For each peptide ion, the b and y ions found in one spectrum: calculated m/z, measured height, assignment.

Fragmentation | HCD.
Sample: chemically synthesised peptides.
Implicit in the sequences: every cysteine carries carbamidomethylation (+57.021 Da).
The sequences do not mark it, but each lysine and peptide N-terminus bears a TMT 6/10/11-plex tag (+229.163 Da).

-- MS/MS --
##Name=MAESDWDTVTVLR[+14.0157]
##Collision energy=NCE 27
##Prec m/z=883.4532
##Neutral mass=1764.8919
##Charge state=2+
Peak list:
mz:189.1346 | abundance:9999 | label:y1
mz:302.2187 | abundance:300 | label:y2
mz:361.2107 | abundance:2099 | label:b1
mz:401.2871 | abundance:200 | label:y3
mz:432.2478 | abundance:1200 | label:b2
mz:502.3347 | abundance:200 | label:y4
mz:561.2904 | abundance:1600 | label:b3
mz:648.3224 | abundance:500 | label:b4
mz:702.4509 | abundance:3000 | label:y6
mz:763.3494 | abundance:3200 | label:b5
mz:817.4778 | abundance:400 | label:y7
mz:1003.5571 | abundance:1600 | label:y8
mz:1064.4557 | abundance:1600 | label:b7
mz:1118.5841 | abundance:200 | label:y9
mz:1205.6161 | abundance:600 | label:y10
mz:1264.5718 | abundance:200 | label:b9
mz:1334.6587 | abundance:300 | label:y11
mz:1405.6958 | abundance:800 | label:y12
mz:1577.7719 | abundance:500 | label:b12

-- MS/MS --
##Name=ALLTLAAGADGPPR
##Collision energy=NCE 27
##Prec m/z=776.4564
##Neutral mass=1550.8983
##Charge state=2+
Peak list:
mz:175.1190 | abundance:100 | label:y1
mz:301.2073 | abundance:1200 | label:b1
mz:369.2245 | abundance:300 | label:y3
mz:414.2914 | abundance:1300 | label:b2
mz:426.2459 | abundance:9999 | label:y4
mz:527.3754 | abundance:1600 | label:b3
mz:612.3100 | abundance:100 | label:y6
mz:628.4232 | abundance:900 | label:b4
mz:669.3315 | abundance:400 | label:y7
mz:740.3686 | abundance:600 | label:y8
mz:741.5072 | abundance:1000 | label:b5
mz:811.4057 | abundance:900 | label:y9
mz:812.5443 | abundance:1100 | label:b6
mz:883.5814 | abundance:800 | label:b7
mz:924.4897 | abundance:500 | label:y10
mz:940.6029 | abundance:200 | label:b8
mz:1011.6400 | abundance:200 | label:b9
mz:1025.5375 | abundance:900 | label:y11
mz:1126.6670 | abundance:3501 | label:b10
mz:1138.6215 | abundance:500 | label:y12
mz:1183.6884 | abundance:300 | label:b11
mz:1251.7056 | abundance:400 | label:y13

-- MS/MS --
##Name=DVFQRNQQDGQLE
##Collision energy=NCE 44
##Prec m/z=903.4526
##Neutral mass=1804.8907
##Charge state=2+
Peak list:
mz:148.0604 | abundance:1100 | label:y1
mz:261.1445 | abundance:600 | label:y2
mz:345.1971 | abundance:9999 | label:b1
mz:444.2656 | abundance:4899 | label:b2
mz:495.2719 | abundance:100 | label:b6^2
mz:559.3012 | abundance:200 | label:b7^2
mz:591.3340 | abundance:3401 | label:b3
mz:623.3305 | abundance:200 | label:b8^2
mz:680.8440 | abundance:700 | label:b9^2
mz:709.3547 | abundance:200 | label:b10^2
mz:719.3926 | abundance:1500 | label:b4
mz:773.3840 | abundance:200 | label:b11^2
mz:875.4937 | abundance:100 | label:b5
mz:989.5366 | abundance:200 | label:b6
mz:1360.6807 | abundance:200 | label:b9
mz:1362.6396 | abundance:100 | label:y11
mz:1461.7081 | abundance:100 | label:y12

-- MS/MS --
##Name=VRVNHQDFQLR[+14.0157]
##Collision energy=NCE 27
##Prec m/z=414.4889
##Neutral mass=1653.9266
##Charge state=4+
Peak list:
mz:189.1346 | abundance:1200 | label:y1
mz:243.1735 | abundance:200 | label:b2^2
mz:279.1748 | abundance:600 | label:b5^3
mz:289.1765 | abundance:300 | label:y4^2
mz:302.2187 | abundance:3300 | label:y2
mz:321.8611 | abundance:1400 | label:b6^3
mz:349.7292 | abundance:1300 | label:b4^2
mz:360.2033 | abundance:9999 | label:b7^3
mz:409.2262 | abundance:700 | label:b8^3
mz:418.2586 | abundance:6298 | label:b5^2
mz:430.2773 | abundance:4199 | label:y3
mz:451.9124 | abundance:300 | label:b9^3
mz:482.2879 | abundance:700 | label:b6^2
mz:539.8014 | abundance:5600 | label:b7^2
mz:577.3456 | abundance:2199 | label:y4
mz:613.3356 | abundance:1000 | label:b8^2
mz:677.3649 | abundance:100 | label:b9^2
mz:692.3726 | abundance:1300 | label:y5
mz:698.4510 | abundance:200 | label:b4
mz:820.4312 | abundance:100 | label:y6

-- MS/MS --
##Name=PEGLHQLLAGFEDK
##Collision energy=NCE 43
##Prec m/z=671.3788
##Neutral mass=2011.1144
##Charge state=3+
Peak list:
mz:376.2757 | abundance:5297 | label:y1
mz:382.2186 | abundance:5400 | label:b5^2
mz:446.2479 | abundance:8900 | label:b6^2
mz:456.2656 | abundance:1200 | label:b2
mz:491.3027 | abundance:1999 | label:y2
mz:502.7899 | abundance:1300 | label:b7^2
mz:513.2870 | abundance:3601 | label:b3
mz:559.3320 | abundance:100 | label:b8^2
mz:620.3453 | abundance:1500 | label:y3
mz:626.3711 | abundance:9999 | label:b4
mz:763.4300 | abundance:3501 | label:b5
mz:767.4137 | abundance:600 | label:y4
mz:824.4351 | abundance:1999 | label:y5
mz:891.4886 | abundance:300 | label:b6
mz:895.4723 | abundance:1899 | label:y6
mz:1008.5563 | abundance:500 | label:y7
mz:1121.6404 | abundance:200 | label:y8

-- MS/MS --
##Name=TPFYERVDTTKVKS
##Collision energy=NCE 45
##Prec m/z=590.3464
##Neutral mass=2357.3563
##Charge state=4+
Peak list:
mz:331.2179 | abundance:9999 | label:b1
mz:428.2707 | abundance:200 | label:b2
mz:460.3207 | abundance:700 | label:y4^2
mz:463.3078 | abundance:2800 | label:y2
mz:497.9802 | abundance:600 | label:y9^3
mz:510.8445 | abundance:500 | label:y5^2
mz:512.2767 | abundance:800 | label:b6^2
mz:561.3683 | abundance:2800 | label:y6^2
mz:562.3762 | abundance:2099 | label:y3
mz:575.3391 | abundance:5000 | label:b3
mz:595.3488 | abundance:200 | label:y11^3
mz:618.8818 | abundance:1400 | label:y7^2
mz:644.3716 | abundance:100 | label:y12^3
mz:668.4160 | abundance:1000 | label:y8^2
mz:676.7225 | abundance:1300 | label:y13^3
mz:738.4024 | abundance:1600 | label:b4
mz:746.4666 | abundance:200 | label:y9^2
mz:867.4450 | abundance:700 | label:b5
mz:892.5195 | abundance:300 | label:y11^2
mz:966.0538 | abundance:200 | label:y12^2
mz:1014.5801 | abundance:600 | label:y13^2
mz:1023.5461 | abundance:900 | label:b6
mz:1237.6415 | abundance:100 | label:b8

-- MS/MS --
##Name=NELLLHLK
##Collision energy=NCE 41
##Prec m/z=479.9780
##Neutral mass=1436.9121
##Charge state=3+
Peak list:
mz:313.7130 | abundance:1800 | label:y3^2
mz:344.2131 | abundance:1600 | label:b1
mz:376.2757 | abundance:6801 | label:y1
mz:473.2557 | abundance:9901 | label:b2
mz:489.3598 | abundance:8398 | label:y2
mz:586.3398 | abundance:9999 | label:b3
mz:626.4187 | abundance:2199 | label:y3
mz:699.4238 | abundance:7001 | label:b4
mz:739.5027 | abundance:500 | label:y4
mz:812.5079 | abundance:1700 | label:b5

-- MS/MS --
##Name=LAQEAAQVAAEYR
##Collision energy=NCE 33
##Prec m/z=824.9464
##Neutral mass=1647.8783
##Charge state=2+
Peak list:
mz:175.1190 | abundance:3999 | label:y1
mz:338.1823 | abundance:9999 | label:y2
mz:343.2543 | abundance:8398 | label:b1
mz:414.2914 | abundance:4699 | label:b2
mz:467.2249 | abundance:500 | label:y3
mz:538.2620 | abundance:900 | label:y4
mz:542.3500 | abundance:2900 | label:b3
mz:609.2991 | abundance:1200 | label:y5
mz:671.3926 | abundance:3601 | label:b4
mz:708.3675 | abundance:800 | label:y6
mz:742.4297 | abundance:2700 | label:b5
mz:813.4668 | abundance:2400 | label:b6
mz:836.4261 | abundance:900 | label:y7
mz:907.4632 | abundance:1200 | label:y8
mz:941.5254 | abundance:2900 | label:b7
mz:978.5003 | abundance:1999 | label:y9
mz:1040.5938 | abundance:1400 | label:b8
mz:1107.5430 | abundance:1100 | label:y10
mz:1111.6309 | abundance:900 | label:b9
mz:1182.6680 | abundance:600 | label:b10
mz:1235.6014 | abundance:1100 | label:y11
mz:1306.6385 | abundance:2199 | label:y12
mz:1311.7106 | abundance:900 | label:b11